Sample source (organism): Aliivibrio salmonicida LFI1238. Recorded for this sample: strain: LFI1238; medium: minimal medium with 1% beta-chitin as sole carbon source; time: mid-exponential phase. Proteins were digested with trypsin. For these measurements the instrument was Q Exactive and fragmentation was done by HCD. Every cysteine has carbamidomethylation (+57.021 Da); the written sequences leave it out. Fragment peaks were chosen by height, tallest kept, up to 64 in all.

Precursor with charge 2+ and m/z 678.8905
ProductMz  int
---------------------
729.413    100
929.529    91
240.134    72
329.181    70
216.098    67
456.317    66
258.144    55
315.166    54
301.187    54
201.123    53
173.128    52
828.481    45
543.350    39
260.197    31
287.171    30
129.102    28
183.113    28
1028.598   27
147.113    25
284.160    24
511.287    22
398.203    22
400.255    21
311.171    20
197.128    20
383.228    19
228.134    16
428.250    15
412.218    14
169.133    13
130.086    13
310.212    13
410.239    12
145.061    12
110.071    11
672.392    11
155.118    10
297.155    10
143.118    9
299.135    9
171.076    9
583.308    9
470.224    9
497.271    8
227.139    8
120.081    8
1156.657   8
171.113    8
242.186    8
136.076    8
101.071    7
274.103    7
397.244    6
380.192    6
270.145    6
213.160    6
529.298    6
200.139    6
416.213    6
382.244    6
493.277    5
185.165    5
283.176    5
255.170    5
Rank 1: LSGAVTVGESPVLK, probability 0.99
Formula: C60H105N15O20
Monoisotopic mass: 1355.7660 Da
Matched intensity: 84%
Bonds covered: 11 of 13
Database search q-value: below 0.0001
Protein match: PTS system glucose-specific EIIA component (crr, B6EJR2)
Residues: 153-166
Ions assigned: 129.102 y(1)-H2O, 130.086 y(1)-NH3, 143.118 internal AV-CO, 145.061 internal SG, 147.113 y(1), 169.133 internal PV-CO, 171.113 internal AV, 173.128 a(2), 183.113 b(2)-H2O, 185.165 internal VL-CO, 197.128 internal PV, 201.123 b(2), 213.160 internal VL, 216.098 internal SGA, 228.134 internal GAV, 240.134 b(3)-H2O, 242.186 y(2)-H2O, 258.144 b(3), 260.197 y(2), 274.103 internal GES, 284.160 internal SPV, 301.187 a(4), 310.212 internal PVL, 311.171 b(4)-H2O, 315.166 internal SGAV, 329.181 b(4), 397.244 internal SPVL, 400.255 a(5), 410.239 b(5)-H2O, 428.250 b(5), 456.317 y(4), 511.287 b(6)-H2O, 529.298 b(6), 543.350 y(5), 672.392 y(6), 729.413 y(7), 828.481 y(8), 929.529 y(9), 1028.598 y(10), 1156.657 y(12)